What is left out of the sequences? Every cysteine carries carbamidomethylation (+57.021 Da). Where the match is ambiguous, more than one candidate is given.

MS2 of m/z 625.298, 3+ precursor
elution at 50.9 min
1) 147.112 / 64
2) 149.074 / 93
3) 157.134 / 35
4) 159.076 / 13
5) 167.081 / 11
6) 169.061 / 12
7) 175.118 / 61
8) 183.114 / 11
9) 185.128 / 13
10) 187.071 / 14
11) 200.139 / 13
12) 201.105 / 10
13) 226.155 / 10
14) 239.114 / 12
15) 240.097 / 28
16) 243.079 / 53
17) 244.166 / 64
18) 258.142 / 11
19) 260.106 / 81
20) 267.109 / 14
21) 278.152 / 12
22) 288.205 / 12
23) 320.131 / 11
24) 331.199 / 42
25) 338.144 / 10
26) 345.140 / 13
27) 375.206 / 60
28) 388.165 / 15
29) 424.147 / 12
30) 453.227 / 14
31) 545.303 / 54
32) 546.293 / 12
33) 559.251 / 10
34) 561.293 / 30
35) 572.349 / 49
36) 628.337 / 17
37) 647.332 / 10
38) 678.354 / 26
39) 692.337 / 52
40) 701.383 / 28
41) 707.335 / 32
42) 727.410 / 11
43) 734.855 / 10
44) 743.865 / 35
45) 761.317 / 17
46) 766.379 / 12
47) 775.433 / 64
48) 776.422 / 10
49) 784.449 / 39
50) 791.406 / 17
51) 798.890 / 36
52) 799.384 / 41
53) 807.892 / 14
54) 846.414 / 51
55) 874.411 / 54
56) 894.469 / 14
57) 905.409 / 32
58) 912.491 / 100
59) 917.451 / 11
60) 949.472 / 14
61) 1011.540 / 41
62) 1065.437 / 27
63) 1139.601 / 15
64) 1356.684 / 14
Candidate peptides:
* MQQMSEQVHTLREEK, probability 90%
Mods: none | Molecular formula: C76H128N24O27S2 | Calculated monoisotopic mass: 1872.8822 Da | Intensity explained: 36% | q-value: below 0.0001 | Source protein: Golgin subfamily A member 2 (GOLGA2, Q08379) | Taxon: Homo sapiens
Fragment ions:
y1: 147.112
b2-NH3: 243.079
y2-H2O: 258.142
b2: 260.106
internal-SEQ: 345.140
b3: 388.165
y4: 561.293
y11^2: 678.354
y12-H2O^2: 734.855
y12^2: 743.865
y6: 775.433
y13-H2O^2: 798.890
y13-NH3^2: 799.384
y13^2: 807.892
y7-H2O: 894.469
y7: 912.491
y8: 1011.540
y9: 1139.601

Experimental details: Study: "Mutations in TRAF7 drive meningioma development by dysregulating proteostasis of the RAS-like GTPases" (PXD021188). The sample comes from Homo sapiens. Sample details: material: primary meningeal cells; extract: tryptic digest, total proteome. Digestion protease: trypsin. Instrument | Q Exactive HF.